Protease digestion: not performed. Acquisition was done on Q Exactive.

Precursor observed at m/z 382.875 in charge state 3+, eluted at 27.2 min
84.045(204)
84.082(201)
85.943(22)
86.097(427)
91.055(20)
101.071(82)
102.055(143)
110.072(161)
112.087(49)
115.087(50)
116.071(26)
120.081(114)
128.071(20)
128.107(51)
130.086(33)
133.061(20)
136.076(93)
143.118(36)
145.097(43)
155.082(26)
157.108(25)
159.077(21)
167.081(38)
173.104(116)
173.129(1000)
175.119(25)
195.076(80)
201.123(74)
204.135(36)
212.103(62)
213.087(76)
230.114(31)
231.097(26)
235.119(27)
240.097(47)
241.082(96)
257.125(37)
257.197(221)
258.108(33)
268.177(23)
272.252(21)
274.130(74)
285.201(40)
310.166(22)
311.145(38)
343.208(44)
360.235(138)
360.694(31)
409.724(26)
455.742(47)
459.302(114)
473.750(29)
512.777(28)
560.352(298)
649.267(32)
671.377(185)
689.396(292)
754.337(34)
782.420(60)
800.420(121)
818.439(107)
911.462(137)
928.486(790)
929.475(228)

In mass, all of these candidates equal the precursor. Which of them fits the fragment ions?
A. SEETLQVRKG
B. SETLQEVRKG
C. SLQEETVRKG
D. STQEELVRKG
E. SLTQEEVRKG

Choose C, SLQEETVRKG. Ion matches (b and y): 3 for A, 3 for B, 9 for C, 3 for D and 5 for E.

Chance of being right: 99%
Interpreted peaks:
84.045: immonium E-H2O
84.082: immonium K-NH3
86.097: immonium L/I
101.071: immonium Q
102.055: immonium E
112.087: immonium R-NH3
173.129: a2
201.123: b2
204.135: y2
213.087: internal-ET-H2O
230.114: internal-QE-CO
231.097: internal-ET
240.097: internal-QE-H2O
258.108: internal-QE
285.201: internal-RK
343.208: y3-NH3
360.235: y3
409.724: y7++
459.302: y4
473.750: y8++
560.352: y5
671.377: y6-H2O
689.396: y6
800.420: y7-H2O
818.439: y7
928.486: y8-H2O
929.475: y8-NH3